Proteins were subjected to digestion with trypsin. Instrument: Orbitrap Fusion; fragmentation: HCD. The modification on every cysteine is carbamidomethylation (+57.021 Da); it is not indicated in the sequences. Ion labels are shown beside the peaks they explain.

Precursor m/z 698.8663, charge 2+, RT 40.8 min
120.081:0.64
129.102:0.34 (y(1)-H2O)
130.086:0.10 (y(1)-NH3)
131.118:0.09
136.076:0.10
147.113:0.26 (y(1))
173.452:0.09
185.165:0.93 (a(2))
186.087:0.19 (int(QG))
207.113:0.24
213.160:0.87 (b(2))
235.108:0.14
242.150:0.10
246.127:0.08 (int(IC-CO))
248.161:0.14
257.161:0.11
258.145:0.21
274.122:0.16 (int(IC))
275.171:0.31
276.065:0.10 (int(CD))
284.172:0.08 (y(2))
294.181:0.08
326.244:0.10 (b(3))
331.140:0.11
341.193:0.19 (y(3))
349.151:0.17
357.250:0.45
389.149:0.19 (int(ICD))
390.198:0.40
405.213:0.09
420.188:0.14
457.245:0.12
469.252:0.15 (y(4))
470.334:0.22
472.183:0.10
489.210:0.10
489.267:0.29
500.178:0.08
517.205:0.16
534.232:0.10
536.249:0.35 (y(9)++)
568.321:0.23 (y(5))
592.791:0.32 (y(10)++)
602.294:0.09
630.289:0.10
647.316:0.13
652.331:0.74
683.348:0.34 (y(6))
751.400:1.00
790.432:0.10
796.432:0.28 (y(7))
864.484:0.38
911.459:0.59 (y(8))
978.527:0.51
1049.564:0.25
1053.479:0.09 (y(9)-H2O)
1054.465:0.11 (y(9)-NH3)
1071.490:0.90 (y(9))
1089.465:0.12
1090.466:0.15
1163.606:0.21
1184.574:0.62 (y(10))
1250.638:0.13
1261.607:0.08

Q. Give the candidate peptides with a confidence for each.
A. LVICDIDVQGHK
P(correct): 99%
Further peaks fit a co-eluting peptide: FSNANIVYVDQK/2 at m/z 699.36, with b(2) 235.108, y(2) 275.171, b(3) 349.151, y(3) 390.198, b(4) 420.188, y(4) 489.267, b(5) 534.232, b(6) 647.316, y(5) 652.331, y(6) 751.400, y(7) 864.484, y(8) 978.527, y(9) 1049.564, y(10) 1163.606, y(11) 1250.638